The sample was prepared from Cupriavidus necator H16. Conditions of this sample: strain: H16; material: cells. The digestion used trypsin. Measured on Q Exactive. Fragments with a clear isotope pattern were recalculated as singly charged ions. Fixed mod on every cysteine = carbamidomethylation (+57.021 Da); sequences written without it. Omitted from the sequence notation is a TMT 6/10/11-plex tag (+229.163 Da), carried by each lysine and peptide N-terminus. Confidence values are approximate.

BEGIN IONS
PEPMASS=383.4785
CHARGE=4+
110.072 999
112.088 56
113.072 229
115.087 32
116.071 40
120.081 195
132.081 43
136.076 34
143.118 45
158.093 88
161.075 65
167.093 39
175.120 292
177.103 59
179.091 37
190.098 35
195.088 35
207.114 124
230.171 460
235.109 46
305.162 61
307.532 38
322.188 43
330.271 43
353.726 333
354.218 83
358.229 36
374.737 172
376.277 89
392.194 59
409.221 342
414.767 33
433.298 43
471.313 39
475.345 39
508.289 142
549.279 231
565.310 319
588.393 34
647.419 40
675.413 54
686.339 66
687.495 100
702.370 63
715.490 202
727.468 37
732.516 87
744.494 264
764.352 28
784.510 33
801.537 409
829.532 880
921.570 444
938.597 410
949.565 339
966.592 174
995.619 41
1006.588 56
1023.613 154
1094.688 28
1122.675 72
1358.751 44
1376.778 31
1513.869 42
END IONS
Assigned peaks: {"immonium H": 110.072, "immonium R-NH3": 112.088, "immonium F": 120.081, "y1-NH3+": 158.093, "int. HG-CO": 167.093, "y1+": 175.120, "int. HG": 195.088, "int. SF-CO": 207.114, "whole tag": 230.171, "int. SF": 235.109, "y2-NH3+": 305.162, "y2+": 322.188, "b1+": 358.229, "y3-NH3+": 392.194, "y3+": 409.221, "y4+": 508.289, "y5+": 565.310, "a2+": 687.495, "y6+": 702.370, "b2+": 715.490, "a3+": 801.537, "b3+": 829.532, "a4+": 938.597, "b4-NH3+": 949.565, "b4+": 966.592, "a5+": 995.619, "b5-NH3+": 1006.588, "b5+": 1023.613, "a6+": 1094.688, "b6+": 1122.675}
Suggested sequence: QKNHGVSFR
Match probability: 99%
Mods: only the fixed ones
Calculated mass: 1529.8832 Da
Share of listed intensity explained: 68%
Cleavages seen: 8 of 8